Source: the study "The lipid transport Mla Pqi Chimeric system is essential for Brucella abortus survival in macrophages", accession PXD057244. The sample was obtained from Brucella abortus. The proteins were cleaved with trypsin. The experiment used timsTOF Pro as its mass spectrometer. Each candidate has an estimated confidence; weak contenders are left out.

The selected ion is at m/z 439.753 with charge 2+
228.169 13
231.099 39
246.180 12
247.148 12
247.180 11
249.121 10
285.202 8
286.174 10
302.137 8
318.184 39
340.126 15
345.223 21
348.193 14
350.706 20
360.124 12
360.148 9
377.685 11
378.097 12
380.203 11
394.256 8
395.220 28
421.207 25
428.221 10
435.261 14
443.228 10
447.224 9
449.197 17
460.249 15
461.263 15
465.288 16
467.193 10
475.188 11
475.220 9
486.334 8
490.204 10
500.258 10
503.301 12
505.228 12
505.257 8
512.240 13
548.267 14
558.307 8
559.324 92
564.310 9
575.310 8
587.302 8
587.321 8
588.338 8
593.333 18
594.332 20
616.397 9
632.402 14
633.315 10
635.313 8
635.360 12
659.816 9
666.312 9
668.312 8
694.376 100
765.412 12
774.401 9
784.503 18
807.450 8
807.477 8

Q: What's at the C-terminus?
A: Residue: lysine (K).

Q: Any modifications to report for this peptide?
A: Nope.

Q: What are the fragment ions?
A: y2 at 246.180, y5 at 593.333, y6 at 694.376, y7 at 807.450, b3 at 286.174, b6 at 633.315, y2-H2O at 228.169, y5-H2O at 575.310, y7-H2O(2+) at 395.220

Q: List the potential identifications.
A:
#1 ALTEAFVK - very likely

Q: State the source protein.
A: ABC transporter, periplasmic substrate-binding protein (BruAb2_0753, Q577M9), residues 237 to 244.

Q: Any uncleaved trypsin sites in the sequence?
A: Count: 0.

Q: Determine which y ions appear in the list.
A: y2, y5, y6 and y7.